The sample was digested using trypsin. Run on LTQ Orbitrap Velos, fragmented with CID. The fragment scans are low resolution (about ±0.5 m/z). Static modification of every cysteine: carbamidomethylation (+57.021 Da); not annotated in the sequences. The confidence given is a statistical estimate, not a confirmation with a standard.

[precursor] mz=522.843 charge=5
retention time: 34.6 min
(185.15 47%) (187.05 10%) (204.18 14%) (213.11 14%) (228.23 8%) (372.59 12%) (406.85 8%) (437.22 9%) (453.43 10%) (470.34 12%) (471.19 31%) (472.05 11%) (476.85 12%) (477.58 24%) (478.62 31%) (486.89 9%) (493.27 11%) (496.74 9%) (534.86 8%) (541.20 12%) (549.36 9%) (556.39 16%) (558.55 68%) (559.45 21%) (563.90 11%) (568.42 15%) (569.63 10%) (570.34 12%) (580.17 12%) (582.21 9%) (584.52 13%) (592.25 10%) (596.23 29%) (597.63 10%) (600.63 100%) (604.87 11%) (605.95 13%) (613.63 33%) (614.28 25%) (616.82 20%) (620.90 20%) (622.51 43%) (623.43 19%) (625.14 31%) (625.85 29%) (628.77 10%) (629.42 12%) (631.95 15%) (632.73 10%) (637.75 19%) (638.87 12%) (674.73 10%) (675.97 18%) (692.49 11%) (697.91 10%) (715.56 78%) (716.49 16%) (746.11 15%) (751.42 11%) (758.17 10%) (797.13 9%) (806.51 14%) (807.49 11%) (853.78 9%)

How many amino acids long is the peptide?
Number of residues: 21.

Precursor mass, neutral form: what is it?
2609.179 Da, which is the difference m/z − 1.00728 multiplied by 5.

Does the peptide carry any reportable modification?
Yes, the peptide has oxidation on M8.

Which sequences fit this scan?
IVKETEGM[Oxidation]NYWQGWKNHCEGK
Confidence: 99%

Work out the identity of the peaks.
y2 204.18, y4 493.27, y9++ 558.55, y10++ 622.51, y11++ 715.56, y12++ 797.13, y13++ 853.78, b2 213.11, b4 470.34, a2 185.15